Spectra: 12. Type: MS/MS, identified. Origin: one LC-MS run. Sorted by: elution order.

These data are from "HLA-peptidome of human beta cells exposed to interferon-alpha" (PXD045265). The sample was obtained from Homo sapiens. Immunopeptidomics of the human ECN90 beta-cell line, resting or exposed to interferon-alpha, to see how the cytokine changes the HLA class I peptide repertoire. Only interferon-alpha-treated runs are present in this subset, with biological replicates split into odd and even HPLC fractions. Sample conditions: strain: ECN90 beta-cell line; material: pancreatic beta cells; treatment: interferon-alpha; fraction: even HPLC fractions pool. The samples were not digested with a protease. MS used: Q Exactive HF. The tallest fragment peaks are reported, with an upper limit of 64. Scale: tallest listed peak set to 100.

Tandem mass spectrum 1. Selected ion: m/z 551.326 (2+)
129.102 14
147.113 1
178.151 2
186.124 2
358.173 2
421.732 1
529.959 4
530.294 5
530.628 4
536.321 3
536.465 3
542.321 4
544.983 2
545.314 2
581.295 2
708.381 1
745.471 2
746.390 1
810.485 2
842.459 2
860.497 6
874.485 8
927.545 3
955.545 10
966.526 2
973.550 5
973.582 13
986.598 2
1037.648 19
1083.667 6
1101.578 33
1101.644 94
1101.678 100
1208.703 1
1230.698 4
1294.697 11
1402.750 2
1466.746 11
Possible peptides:
1) KVKM[Oxidation]TTHLK: good, 90%
Chemical formula: C48H88N14O13S; Share of listed intensity explained: 37%; Protein's organism: Homo sapiens; Measured neutral mass: 1100.637 Da; Stretches of unproven order: M4-H7
Peak identities:
| m/z | ion |
|---|---|
| 129.10 | y1-H2O |
| 147.11 | y1 |
| 421.73 | b7²⁺ |
| 542.32 | precursor-H2O²⁺ |
| 746.39 | y6 |
| 810.49 | y7-CH4SO |
| 842.46 | b7 |
| 874.49 | y7 |
| 927.55 | a8 |
| 955.55 | b8 |
| 973.55 | y8 |
| 1101.64 | precursor |

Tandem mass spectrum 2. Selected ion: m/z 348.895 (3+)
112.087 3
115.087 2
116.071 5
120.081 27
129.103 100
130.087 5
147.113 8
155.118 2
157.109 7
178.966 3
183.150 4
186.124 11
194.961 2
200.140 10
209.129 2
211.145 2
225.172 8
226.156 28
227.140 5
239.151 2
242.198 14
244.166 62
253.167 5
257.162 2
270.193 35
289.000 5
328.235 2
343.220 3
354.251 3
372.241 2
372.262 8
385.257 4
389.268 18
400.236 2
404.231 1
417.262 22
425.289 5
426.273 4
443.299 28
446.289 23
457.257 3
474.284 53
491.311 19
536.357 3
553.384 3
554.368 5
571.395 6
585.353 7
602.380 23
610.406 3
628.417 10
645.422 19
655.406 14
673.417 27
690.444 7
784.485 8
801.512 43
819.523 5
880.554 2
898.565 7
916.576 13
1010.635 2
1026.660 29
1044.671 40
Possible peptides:
1) RLFGKAKPK: firm, 99%
Chemical formula: C49H85N15O10; Share of listed intensity explained: 85%; Protein's organism: Homo sapiens; Measured neutral mass: 1043.663 Da; Stretches of unproven order: R1-L2
Peak identities:
| m/z | ion |
|---|---|
| 112.09 | immonium R-NH3 |
| 120.08 | immonium F |
| 129.10 | y1-H2O |
| 130.09 | y1-NH3 |
| 147.11 | y1 |
| 186.12 | int(GK) |
| 200.14 | int(KA) |
| 226.16 | y2-H2O |
| 227.14 | y2-NH3 |
| 242.20 | a2 |
| 244.17 | y2 |
| 253.17 | b2-NH3 |
| 257.16 | int(GKA) |
| 270.19 | b2 |
| 328.24 | int(KAK) |
| 343.22 | precursor-NH3³⁺ |
| 354.25 | y3-H2O |
| 372.26 | y3 |
| 385.26 | int(GKAK) |
| 389.27 | a3 |
| 400.24 | b3-NH3 |
| 404.23 | int(FGKA) |
| 417.26 | b3 |
| 425.29 | y4-H2O |
| 426.27 | y4-NH3 |
| 443.30 | y4 |
| 446.29 | a4 |
| 457.26 | b4-NH3 |
| 474.28 | b4 |
| 554.37 | y5-NH3 |
| 571.40 | y5 |
| 585.35 | b5-NH3 |
| 602.38 | b5 |
| 628.42 | y6 |
| 645.42 | a6 |
| 655.41 | b6-H2O |
| 673.42 | b6 |
| 784.49 | b7-NH3 |
| 801.51 | b7 |
| 880.55 | b8-H2O |
| 898.57 | b8 |
| 1044.67 | precursor |

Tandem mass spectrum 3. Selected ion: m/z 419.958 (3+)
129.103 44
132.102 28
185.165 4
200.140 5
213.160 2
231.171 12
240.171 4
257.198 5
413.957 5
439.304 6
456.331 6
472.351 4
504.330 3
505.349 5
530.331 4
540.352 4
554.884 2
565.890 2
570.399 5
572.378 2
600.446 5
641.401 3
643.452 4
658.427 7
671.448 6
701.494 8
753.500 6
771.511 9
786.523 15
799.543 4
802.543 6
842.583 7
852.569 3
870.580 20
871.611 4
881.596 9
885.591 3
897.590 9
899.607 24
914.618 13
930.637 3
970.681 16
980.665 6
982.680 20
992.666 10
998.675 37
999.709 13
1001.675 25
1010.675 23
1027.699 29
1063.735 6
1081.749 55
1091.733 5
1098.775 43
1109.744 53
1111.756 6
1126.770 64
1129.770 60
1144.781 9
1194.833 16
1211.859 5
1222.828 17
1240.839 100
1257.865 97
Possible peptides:
1) KKAKTTKKIVL: firm, 99%
Chemical formula: C58H112N16O14; Share of listed intensity explained: 59%; Measured neutral mass: 1256.852 Da; Stretches of unproven order: none
Peak identities:
| m/z | ion |
|---|---|
| 129.10 | b2²⁺ |
| 132.10 | y1 |
| 200.14 | int(KA) |
| 213.16 | y2-H2O |
| 231.17 | y2 |
| 240.17 | b2-NH3 |
| 257.20 | b2 |
| 413.96 | precursor-H2O³⁺ |
| 439.30 | b4-NH3 |
| 456.33 | b4 |
| 472.35 | y4 |
| 505.35 | b9-H2O²⁺ |
| 540.35 | b5-NH3 |
| 554.88 | b10-H2O²⁺ |
| 600.45 | y5 |
| 641.40 | b6-NH3 |
| 658.43 | b6 |
| 701.49 | y6 |
| 786.52 | b7 |
| 802.54 | y7 |
| 897.59 | b8-NH3 |
| 914.62 | b8 |
| 930.64 | y8 |
| 999.71 | a9 |
| 1001.68 | y9 |
| 1010.68 | b9-NH3 |
| 1027.70 | b9 |
| 1098.78 | a10 |
| 1109.74 | b10-NH3 |
| 1111.76 | y10-H2O |
| 1126.77 | b10 |
| 1129.77 | y10 |
| 1257.87 | precursor |

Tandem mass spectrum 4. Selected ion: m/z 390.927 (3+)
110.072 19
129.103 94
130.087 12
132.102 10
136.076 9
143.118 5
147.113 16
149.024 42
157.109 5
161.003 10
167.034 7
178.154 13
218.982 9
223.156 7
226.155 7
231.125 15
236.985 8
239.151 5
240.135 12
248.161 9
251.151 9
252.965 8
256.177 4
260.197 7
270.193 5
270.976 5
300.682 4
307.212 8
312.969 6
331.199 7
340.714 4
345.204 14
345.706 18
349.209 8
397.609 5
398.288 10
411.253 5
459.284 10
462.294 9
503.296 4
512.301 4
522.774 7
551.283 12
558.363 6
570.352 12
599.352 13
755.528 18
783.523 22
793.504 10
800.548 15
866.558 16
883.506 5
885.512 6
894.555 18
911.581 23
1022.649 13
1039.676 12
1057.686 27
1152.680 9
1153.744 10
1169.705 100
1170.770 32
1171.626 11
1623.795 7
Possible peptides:
1) RIKSKGLQKL: firm, 99%
Chemical formula: C52H99N17O13; Share of listed intensity explained: 21%; Protein's organism: Homo sapiens; Measured neutral mass: 1169.759 Da; Stretches of unproven order: R1-I2, S4-K5, G6-L7
Peak identities:
| m/z | ion |
|---|---|
| 132.10 | y1 |
| 260.20 | y2 |
| 270.19 | b2 |
| 307.21 | b5²⁺ |
| 398.29 | b3 |
| 558.36 | y5 |
| 755.53 | a7 |
| 783.52 | b7 |
| 894.56 | b8-NH3 |
| 911.58 | b8 |
| 1022.65 | b9-NH3 |
| 1039.68 | b9 |
| 1170.77 | precursor |

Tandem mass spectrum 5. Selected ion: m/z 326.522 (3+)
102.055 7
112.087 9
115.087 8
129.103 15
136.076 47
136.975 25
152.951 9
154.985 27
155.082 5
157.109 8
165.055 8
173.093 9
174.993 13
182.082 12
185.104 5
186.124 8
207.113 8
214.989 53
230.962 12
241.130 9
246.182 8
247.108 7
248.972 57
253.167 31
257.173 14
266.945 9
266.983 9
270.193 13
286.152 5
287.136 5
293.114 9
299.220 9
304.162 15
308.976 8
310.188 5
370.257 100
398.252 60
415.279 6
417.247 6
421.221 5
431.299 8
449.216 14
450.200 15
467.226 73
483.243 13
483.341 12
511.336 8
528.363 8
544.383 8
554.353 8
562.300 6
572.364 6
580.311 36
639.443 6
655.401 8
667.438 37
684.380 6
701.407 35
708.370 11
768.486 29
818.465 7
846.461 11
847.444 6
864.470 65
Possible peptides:
1) IRGAIREY: firm, 98%
Chemical formula: C43H72N14O12; Share of listed intensity explained: 54%; Protein's organism: Homo sapiens; Measured neutral mass: 976.544 Da; Stretches of unproven order: G3-A4
Peak identities:
| m/z | ion |
|---|---|
| 102.06 | immonium E |
| 112.09 | immonium R-NH3 |
| 136.08 | immonium Y |
| 182.08 | y1 |
| 253.17 | b2-NH3 |
| 270.19 | b2 |
| 286.15 | int(RE) |
| 293.11 | y2-H2O |
| 299.22 | a3 |
| 310.19 | b3-NH3 |
| 370.26 | a4 |
| 398.25 | b4 |
| 449.22 | y3-H2O |
| 450.20 | y3-NH3 |
| 467.23 | y3 |
| 483.34 | a5 |
| 511.34 | b5 |
| 562.30 | y4-H2O |
| 580.31 | y4 |
| 639.44 | a6 |
| 667.44 | b6 |
| 708.37 | y6 |
| 846.46 | y7-H2O |
| 847.44 | y7-NH3 |
| 864.47 | y7 |

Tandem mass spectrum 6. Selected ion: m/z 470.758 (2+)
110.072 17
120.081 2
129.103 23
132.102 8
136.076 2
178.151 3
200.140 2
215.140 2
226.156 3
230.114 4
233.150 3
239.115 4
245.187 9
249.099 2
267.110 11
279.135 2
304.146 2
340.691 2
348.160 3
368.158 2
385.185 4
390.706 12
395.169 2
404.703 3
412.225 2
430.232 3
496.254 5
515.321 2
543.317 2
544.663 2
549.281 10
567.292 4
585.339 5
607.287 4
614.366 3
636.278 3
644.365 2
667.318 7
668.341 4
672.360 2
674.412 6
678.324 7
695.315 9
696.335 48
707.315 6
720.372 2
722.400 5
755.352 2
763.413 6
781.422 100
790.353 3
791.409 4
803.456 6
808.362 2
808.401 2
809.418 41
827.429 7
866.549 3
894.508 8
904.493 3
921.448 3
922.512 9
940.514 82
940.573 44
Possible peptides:
1) HETKAEII: firm, 99%
Chemical formula: C41H69N11O14; Share of listed intensity explained: 63%; Protein's organism: Homo sapiens; Measured neutral mass: 939.501 Da; Stretches of unproven order: none
Peak identities:
| m/z | ion |
|---|---|
| 110.07 | immonium H |
| 132.10 | y1 |
| 239.12 | a2 |
| 245.19 | y2 |
| 249.10 | b2-H2O |
| 267.11 | b2 |
| 368.16 | b3 |
| 430.23 | int(ETKA) |
| 496.25 | b4 |
| 549.28 | b5-H2O |
| 567.29 | b5 |
| 668.34 | a6 |
| 674.41 | y6 |
| 678.32 | b6-H2O |
| 696.34 | b6 |
| 781.42 | a7 |
| 791.41 | b7-H2O |
| 803.46 | y7 |
| 809.42 | b7 |
| 940.51 | precursor |

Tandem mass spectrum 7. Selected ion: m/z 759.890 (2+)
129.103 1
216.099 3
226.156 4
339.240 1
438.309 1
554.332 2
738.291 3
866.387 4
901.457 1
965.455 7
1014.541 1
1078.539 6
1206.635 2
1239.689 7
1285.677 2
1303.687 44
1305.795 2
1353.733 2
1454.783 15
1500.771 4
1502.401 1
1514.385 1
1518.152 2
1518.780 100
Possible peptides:
1) SQPKIVKWDRDM[Oxidation]: firm, 98%
Chemical formula: C66H107N19O20S; Share of listed intensity explained: 86%; Protein's organism: Homo sapiens; Measured neutral mass: 1517.765 Da; Stretches of unproven order: S1-Q2, W8-D11
Peak identities:
| m/z | ion |
|---|---|
| 216.10 | b2 |
| 339.24 | int(PKI) |
| 438.31 | int(PKIV) |
| 554.33 | b5 |
| 738.29 | y5 |
| 866.39 | y6 |
| 901.46 | y7-CH4SO |
| 965.46 | y7 |
| 1014.54 | y8-CH4SO |
| 1078.54 | y8 |
| 1206.64 | y9 |
| 1239.69 | y10-CH4SO |
| 1285.68 | y10-H2O |
| 1303.69 | y10 |
| 1353.73 | b11 |
| 1518.78 | precursor |

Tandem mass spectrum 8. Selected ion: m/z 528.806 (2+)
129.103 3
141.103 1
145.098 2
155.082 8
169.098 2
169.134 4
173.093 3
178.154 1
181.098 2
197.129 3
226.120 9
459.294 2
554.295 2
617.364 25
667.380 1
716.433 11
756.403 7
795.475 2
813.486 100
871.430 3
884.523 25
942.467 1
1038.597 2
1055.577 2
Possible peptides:
1) ATAPVSAAQLK: firm, 99%
Chemical formula: C46H81N13O15; Share of listed intensity explained: 92%; Protein's organism: Homo sapiens; Measured neutral mass: 1055.597 Da; Stretches of unproven order: A1-T2, S6-A7, A8-K11
Peak identities:
| m/z | ion |
|---|---|
| 129.10 | y1-H2O |
| 141.10 | int(AP-CO) |
| 145.10 | a2 |
| 155.08 | b2-H2O |
| 169.10 | int(AP) |
| 169.13 | int(PV-CO) |
| 173.09 | b2 |
| 197.13 | int(PV) |
| 226.12 | b3-H2O |
| 459.29 | y4 |
| 554.30 | int(PVSAAQ) |
| 617.36 | y6 |
| 716.43 | y7 |
| 795.48 | y8-H2O |
| 813.49 | y8 |
| 884.52 | y9 |

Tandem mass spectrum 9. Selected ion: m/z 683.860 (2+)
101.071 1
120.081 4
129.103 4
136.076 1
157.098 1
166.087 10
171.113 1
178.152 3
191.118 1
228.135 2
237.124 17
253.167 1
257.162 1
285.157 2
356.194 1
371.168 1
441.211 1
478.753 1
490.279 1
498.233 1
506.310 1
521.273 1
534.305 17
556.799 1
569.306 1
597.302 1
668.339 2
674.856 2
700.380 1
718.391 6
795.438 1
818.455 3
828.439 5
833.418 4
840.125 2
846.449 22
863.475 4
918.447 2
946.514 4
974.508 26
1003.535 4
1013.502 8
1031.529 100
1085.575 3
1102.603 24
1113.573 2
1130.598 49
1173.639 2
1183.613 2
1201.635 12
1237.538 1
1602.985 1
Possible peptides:
1) IRYTPSQQGVAF: firm, 99%
Chemical formula: C62H95N17O18; Share of listed intensity explained: 91%; Protein's organism: Homo sapiens; Measured neutral mass: 1365.705 Da; Stretches of unproven order: I1-T4, P5-S6
Peak identities:
| m/z | ion |
|---|---|
| 101.07 | immonium Q |
| 120.08 | immonium F |
| 129.10 | int(GV-CO) |
| 136.08 | immonium Y |
| 157.10 | int(GV) |
| 166.09 | y1 |
| 171.11 | int(VA) |
| 228.14 | int(GVA) |
| 237.12 | y2 |
| 253.17 | b2-NH3 |
| 285.16 | int(QGV) |
| 356.19 | int(QGVA) |
| 441.21 | int(PSQQ) |
| 478.75 | b8-H2O²⁺ |
| 498.23 | int(PSQQG) |
| 506.31 | a4 |
| 521.27 | y5 |
| 534.31 | b4 |
| 556.80 | b10-H2O²⁺ |
| 597.30 | int(PSQQGV) |
| 674.86 | precursor-H2O²⁺ |
| 700.38 | b6-H2O |
| 718.39 | b6 |
| 818.46 | a7 |
| 828.44 | b7-H2O |
| 833.42 | y8 |
| 846.45 | b7 |
| 946.51 | a8 |
| 974.51 | b8 |
| 1003.54 | a9 |
| 1031.53 | b9 |
| 1102.60 | a10 |
| 1113.57 | b10-NH3 |
| 1130.60 | b10 |
| 1173.64 | a11 |
| 1201.64 | b11 |

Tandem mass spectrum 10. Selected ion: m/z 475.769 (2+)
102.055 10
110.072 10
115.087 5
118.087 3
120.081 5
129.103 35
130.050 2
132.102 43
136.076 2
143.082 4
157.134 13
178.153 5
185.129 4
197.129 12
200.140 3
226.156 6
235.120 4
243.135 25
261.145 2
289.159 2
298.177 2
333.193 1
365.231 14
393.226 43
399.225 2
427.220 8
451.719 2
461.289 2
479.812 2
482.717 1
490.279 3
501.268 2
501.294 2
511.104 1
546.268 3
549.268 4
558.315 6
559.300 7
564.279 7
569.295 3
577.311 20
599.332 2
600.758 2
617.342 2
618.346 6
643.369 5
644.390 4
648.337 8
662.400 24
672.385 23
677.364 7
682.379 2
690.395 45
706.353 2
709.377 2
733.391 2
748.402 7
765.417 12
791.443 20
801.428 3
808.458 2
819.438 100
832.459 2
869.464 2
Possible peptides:
1) AAIHPSLEI: firm, 99%
Chemical formula: C43H71N11O13; Share of listed intensity explained: 73%; Protein's organism: Homo sapiens; Measured neutral mass: 949.523 Da; Stretches of unproven order: I3-H4
Peak identities:
| m/z | ion |
|---|---|
| 102.06 | immonium E |
| 110.07 | immonium H |
| 115.09 | a2 |
| 132.10 | y1 |
| 143.08 | b2 |
| 157.13 | int(AI-CO) |
| 185.13 | int(AI) |
| 235.12 | int(HP) |
| 243.14 | y2-H2O |
| 261.15 | y2 |
| 289.16 | b6²⁺ |
| 298.18 | int(PSL) |
| 365.23 | a4 |
| 393.23 | b4 |
| 427.22 | int(PSLE) |
| 490.28 | b5 |
| 558.32 | y5 |
| 559.30 | b6-H2O |
| 577.31 | b6 |
| 662.40 | a7 |
| 672.39 | b7-H2O |
| 677.36 | y6-H2O |
| 690.40 | b7 |
| 791.44 | a8 |
| 801.43 | b8-H2O |
| 808.46 | y7 |
| 819.44 | b8 |

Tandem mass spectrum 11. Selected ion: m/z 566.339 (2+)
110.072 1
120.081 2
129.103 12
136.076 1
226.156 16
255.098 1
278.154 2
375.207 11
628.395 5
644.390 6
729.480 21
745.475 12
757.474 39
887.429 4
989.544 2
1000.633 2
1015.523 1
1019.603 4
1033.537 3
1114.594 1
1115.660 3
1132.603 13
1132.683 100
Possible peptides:
1) RLFIGGIPKM: good, 90%
Chemical formula: C53H90N14O11S; Share of listed intensity explained: 31%; Protein's organism: Homo sapiens; Measured neutral mass: 1130.663 Da; Stretches of unproven order: R1-G6, K9-M10
Peak identities:
| m/z | ion |
|---|---|
| 120.08 | immonium F |
| 278.15 | y2 |
| 375.21 | y3 |
| 644.39 | b6 |
| 729.48 | a7 |
| 757.47 | b7 |

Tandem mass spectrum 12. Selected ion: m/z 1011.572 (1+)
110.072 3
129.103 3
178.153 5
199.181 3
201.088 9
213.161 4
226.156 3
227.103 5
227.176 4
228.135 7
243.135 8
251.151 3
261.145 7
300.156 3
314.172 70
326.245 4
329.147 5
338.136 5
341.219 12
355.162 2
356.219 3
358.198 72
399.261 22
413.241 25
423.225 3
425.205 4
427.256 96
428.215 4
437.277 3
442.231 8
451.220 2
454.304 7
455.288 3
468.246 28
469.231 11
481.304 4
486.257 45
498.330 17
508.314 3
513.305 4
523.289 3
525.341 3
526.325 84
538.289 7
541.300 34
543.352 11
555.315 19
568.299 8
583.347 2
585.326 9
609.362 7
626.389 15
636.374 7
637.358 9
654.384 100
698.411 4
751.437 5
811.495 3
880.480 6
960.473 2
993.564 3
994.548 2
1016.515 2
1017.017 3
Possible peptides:
1) AELIVQPEL: firm, 99%
Chemical formula: C46H78N10O15; Share of listed intensity explained: 79%; Protein's organism: Homo sapiens; Measured neutral mass: 1010.565 Da; Stretches of unproven order: A1-E2
Peak identities:
| m/z | ion |
|---|---|
| 199.18 | int(LI-CO) |
| 201.09 | b2 |
| 213.16 | int(IV) |
| 227.10 | int(PE) |
| 227.18 | int(LI) |
| 228.14 | int(VQ) |
| 243.14 | y2-H2O |
| 261.15 | y2 |
| 314.17 | b3 |
| 326.25 | int(LIV) |
| 341.22 | int(IVQ) |
| 355.16 | int(QPE) |
| 356.22 | int(ELI) |
| 358.20 | y3 |
| 399.26 | a4 |
| 427.26 | b4 |
| 454.30 | int(LIVQ) |
| 455.29 | int(ELIV) |
| 468.25 | y4-H2O |
| 469.23 | y4-NH3 |
| 486.26 | y4 |
| 498.33 | a5 |
| 508.31 | b5-H2O |
| 526.33 | b5 |
| 568.30 | y5-NH3 |
| 585.33 | y5 |
| 626.39 | a6 |
| 636.37 | b6-H2O |
| 637.36 | b6-NH3 |
| 654.38 | b6 |
| 698.41 | y6 |
| 751.44 | b7 |
| 811.50 | y7 |
| 880.48 | b8 |
| 993.56 | precursor-H2O |
| 994.55 | precursor-NH3 |